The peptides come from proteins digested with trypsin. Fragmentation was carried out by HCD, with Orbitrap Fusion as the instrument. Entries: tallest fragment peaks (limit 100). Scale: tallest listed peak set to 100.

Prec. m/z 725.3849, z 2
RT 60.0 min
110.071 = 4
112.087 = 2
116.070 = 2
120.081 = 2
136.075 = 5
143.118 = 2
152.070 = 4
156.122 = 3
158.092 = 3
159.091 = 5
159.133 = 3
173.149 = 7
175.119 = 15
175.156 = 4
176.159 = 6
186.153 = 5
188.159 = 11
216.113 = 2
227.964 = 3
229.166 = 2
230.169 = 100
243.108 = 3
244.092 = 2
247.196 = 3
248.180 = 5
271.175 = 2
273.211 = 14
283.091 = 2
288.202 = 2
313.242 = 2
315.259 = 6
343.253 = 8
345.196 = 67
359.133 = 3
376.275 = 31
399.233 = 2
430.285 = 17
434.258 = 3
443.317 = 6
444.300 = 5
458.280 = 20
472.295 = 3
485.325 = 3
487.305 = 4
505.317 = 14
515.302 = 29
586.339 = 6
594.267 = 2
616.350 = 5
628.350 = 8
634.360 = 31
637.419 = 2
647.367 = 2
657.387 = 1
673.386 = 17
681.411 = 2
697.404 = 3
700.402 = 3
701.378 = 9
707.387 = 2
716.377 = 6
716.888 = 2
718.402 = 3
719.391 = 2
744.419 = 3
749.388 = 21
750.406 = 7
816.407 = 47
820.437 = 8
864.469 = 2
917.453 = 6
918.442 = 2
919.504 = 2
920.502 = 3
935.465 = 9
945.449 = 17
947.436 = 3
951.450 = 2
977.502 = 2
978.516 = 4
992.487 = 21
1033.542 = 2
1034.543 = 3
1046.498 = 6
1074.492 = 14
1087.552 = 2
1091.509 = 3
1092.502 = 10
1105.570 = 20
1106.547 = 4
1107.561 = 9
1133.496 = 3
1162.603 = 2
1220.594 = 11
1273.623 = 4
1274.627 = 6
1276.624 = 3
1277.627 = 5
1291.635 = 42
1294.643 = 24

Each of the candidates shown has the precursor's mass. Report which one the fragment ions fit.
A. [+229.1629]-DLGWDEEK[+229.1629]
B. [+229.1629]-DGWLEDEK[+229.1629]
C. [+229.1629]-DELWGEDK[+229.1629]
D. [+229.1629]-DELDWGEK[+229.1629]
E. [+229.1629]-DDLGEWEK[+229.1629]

A, sequence [+229.1629]-DLGWDEEK[+229.1629]. b and y ions matched in the spectrum: 14 for A, 8 for B, 4 for C, 6 for D and 7 for E.

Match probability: 0.99
Assigned peaks: {"376.275": "y1", "505.317": "y2", "634.360": "y3", "749.388": "y4", "935.465": "y5", "992.487": "y6", "1105.570": "y7", "345.196": "b1", "458.280": "b2", "515.302": "b3", "701.378": "b4", "816.407": "b5", "945.449": "b6", "1074.492": "b7", "616.350": "y3-18", "917.453": "y5-18", "918.442": "y5-17", "1087.552": "y7-18", "430.285": "a2", "487.305": "a3", "673.386": "a4", "1046.498": "a7", "716.377": "precursor-18^2+", "359.133": "int. GWD", "159.091": "immonium W", "230.169": "tag ion"}